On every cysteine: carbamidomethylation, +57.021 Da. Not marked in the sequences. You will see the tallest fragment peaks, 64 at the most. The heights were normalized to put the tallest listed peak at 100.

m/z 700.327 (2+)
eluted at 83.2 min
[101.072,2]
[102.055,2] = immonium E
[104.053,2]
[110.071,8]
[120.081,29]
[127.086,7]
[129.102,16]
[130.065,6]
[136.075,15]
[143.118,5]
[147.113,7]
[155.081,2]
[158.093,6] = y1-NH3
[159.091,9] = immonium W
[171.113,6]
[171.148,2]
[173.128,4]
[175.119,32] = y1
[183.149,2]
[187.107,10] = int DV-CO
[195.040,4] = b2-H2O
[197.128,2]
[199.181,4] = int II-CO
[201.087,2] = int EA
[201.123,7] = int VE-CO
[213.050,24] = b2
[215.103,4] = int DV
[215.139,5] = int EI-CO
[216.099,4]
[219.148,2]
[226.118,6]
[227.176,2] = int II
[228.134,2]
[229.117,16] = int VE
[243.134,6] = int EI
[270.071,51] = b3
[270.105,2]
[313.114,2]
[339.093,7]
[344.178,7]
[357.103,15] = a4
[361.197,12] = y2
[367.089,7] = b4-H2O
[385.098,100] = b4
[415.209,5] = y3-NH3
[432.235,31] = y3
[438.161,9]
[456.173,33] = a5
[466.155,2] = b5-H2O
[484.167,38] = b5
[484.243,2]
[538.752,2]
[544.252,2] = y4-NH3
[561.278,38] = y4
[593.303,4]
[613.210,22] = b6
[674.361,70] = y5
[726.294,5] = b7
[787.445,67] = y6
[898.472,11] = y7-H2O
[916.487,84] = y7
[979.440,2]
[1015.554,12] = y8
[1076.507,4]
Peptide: DN(-nh3)GDVEIIEAWR
P(correct): 75%
Other possibilities: other (25%)
Neutral mass: 1398.639 Da

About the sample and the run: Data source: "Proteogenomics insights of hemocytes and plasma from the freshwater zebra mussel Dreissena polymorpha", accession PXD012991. Sample origin: Dreissena polymorpha. Cleavage enzyme: trypsin. Mass spectrometer: Q Exactive.